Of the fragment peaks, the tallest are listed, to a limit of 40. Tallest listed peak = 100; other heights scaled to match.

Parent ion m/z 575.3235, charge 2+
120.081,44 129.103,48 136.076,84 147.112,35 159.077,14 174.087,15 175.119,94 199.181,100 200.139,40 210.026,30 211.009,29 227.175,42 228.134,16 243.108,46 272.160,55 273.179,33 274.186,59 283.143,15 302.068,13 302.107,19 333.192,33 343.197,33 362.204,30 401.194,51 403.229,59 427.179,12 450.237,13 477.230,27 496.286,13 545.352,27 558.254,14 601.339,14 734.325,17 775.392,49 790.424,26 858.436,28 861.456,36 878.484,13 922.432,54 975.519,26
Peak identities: 175.119: y1 +R, 545.352: y4 +TIR, 878.484: y7 +AFD, 496.286: y8++ +I, 159.077: b2 +SA, 272.160: b3 +I, 343.197: b4 +A, 975.519: b9, 790.424: y6-NH3, 861.456: y7-NH3, 120.081: imm. F
Leading candidate: SAIAFDTIRR
Probability: 0.99
Calculated monoisotopic mass: 1148.6302 Da | Error: +1.9 ppm | Matched intensity: 27% | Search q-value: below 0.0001 | Neutral mass: 1148.632 Da | Stretches of unproven order: S1-A2, F5-D6, T7-R9

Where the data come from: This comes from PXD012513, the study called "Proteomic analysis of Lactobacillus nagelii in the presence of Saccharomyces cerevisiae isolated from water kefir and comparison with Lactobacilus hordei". Sample details: organism: Liquorilactobacillus hordei; strain: TMW 1.1822; material: whole culture cells; treatment: none (single culture); time: 10 hour; medium: water kefir medium. The proteins were cleaved with trypsin. The instrument in this experiment was Q Exactive HF; ions were fragmented by HCD.